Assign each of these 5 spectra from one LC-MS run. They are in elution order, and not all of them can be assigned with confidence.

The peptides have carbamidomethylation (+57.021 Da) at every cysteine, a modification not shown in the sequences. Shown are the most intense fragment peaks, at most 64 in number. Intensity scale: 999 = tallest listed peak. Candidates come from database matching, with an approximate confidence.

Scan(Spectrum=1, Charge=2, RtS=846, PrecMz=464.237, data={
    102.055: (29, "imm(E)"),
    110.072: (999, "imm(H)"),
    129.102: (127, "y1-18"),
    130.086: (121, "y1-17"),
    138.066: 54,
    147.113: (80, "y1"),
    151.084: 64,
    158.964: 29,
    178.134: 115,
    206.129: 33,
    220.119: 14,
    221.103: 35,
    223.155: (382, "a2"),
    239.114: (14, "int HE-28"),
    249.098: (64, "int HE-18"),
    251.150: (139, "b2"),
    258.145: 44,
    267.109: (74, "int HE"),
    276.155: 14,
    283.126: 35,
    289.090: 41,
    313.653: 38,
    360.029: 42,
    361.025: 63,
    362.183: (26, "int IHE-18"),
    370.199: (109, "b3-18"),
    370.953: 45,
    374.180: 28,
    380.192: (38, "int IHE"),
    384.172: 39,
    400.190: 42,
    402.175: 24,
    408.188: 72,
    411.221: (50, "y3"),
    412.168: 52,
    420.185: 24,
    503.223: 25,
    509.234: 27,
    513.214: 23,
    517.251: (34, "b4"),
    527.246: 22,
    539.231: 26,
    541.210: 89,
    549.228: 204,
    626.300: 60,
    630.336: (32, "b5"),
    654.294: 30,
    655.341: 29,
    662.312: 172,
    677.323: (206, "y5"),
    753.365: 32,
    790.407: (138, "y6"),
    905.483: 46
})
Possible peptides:
#1 HIHELEK and a sodium ion in place of a proton (+21.982 Da), position not fixed by the fragments [highly likely]

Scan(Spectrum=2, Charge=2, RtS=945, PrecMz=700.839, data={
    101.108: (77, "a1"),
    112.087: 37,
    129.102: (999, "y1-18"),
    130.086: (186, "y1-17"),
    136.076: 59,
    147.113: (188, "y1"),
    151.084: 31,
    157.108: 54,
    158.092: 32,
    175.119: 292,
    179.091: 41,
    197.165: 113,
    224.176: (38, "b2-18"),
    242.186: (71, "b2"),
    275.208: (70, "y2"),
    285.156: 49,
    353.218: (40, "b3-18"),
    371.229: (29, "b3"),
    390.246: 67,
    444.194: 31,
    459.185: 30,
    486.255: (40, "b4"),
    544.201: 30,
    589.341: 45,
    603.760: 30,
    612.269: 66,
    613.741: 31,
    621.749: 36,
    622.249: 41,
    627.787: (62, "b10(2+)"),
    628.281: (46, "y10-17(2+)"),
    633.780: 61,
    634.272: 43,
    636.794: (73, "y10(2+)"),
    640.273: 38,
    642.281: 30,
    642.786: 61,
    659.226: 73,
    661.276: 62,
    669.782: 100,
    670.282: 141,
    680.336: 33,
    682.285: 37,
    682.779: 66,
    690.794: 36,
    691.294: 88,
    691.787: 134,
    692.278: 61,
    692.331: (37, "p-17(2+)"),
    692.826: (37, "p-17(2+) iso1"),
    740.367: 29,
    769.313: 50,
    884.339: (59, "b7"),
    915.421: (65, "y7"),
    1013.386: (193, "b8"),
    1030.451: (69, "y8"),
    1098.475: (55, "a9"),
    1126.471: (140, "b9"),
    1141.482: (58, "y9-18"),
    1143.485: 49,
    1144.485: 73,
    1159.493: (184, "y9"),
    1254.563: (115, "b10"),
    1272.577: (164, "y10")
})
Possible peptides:
#1 KLEDECSELKK + a sodium ion in place of a proton (+21.982 Da) (site open) [highly likely]

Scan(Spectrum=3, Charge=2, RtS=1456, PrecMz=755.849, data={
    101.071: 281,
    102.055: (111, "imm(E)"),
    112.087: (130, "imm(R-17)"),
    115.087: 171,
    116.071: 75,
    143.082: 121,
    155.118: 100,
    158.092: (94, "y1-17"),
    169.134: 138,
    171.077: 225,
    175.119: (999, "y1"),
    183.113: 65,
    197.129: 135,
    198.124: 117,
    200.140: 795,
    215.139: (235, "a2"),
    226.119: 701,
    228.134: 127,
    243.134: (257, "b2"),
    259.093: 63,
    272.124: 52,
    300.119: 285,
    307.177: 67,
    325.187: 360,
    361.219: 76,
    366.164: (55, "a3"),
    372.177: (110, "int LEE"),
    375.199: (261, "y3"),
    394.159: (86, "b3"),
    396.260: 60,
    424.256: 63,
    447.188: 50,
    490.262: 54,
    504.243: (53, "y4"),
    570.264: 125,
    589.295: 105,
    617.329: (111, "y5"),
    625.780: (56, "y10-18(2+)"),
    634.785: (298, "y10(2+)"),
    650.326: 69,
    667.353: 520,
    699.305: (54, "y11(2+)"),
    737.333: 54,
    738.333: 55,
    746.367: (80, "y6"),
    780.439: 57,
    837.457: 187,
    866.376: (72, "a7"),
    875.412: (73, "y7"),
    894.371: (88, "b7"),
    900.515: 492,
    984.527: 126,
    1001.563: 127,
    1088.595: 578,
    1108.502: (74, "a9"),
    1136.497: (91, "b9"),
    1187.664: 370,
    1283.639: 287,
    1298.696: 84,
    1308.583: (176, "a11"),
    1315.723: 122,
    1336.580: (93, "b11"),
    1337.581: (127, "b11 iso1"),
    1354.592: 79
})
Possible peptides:
#1 IEELEEEIEAER with a sodium ion in place of a proton (+21.982 Da) (unlocalised) [about even]
#2 IEELEEELEAER plus a sodium ion in place of a proton (+21.982 Da), site not determined [about even]

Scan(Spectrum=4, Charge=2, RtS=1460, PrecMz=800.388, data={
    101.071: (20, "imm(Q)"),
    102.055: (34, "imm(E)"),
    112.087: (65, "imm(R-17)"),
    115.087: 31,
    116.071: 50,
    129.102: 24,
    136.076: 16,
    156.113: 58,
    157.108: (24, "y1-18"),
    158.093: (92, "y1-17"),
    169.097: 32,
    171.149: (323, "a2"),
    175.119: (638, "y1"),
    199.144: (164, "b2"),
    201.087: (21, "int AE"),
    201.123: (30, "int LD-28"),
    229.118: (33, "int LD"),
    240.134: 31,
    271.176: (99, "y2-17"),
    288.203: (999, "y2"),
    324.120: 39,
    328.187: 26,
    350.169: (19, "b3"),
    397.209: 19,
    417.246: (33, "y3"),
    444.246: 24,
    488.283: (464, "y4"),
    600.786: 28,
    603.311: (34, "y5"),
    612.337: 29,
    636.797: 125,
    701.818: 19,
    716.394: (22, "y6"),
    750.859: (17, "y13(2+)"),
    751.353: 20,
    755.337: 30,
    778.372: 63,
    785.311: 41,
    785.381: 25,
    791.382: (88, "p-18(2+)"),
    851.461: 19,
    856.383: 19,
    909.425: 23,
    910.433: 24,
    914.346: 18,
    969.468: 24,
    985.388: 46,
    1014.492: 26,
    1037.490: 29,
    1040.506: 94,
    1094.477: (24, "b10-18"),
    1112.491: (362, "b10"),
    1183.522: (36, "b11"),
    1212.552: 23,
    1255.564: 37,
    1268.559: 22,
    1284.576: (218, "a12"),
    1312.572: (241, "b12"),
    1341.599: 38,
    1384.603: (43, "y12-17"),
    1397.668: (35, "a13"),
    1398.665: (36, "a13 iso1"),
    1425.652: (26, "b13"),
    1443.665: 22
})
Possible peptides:
#1 VVESMQSTLDAEIR and a sodium ion in place of a proton (+21.982 Da), position not fixed by the fragments [highly likely]

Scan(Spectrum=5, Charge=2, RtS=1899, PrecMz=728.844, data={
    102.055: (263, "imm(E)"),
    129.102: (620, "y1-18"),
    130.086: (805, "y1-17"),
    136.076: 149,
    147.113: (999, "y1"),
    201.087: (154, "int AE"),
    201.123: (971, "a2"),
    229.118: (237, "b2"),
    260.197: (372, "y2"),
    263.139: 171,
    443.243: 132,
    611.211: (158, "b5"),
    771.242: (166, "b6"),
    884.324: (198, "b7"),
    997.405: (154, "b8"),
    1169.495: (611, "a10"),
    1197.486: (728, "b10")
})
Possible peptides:
#1 DLNMDCIIAEIK with a sodium ion in place of a proton (+21.982 Da); the site is not settled [highly likely]

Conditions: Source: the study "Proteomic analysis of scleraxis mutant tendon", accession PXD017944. Taxon: Mus musculus. Experimental condition: material: plantaris tendon; genotype: scleraxis mutant; treatment: mechanical overload; time: 7 days overload; extract: 4 M guanidine-HCl soluble fraction. Digestion enzyme: trypsin. The measurements were made on Q Exactive.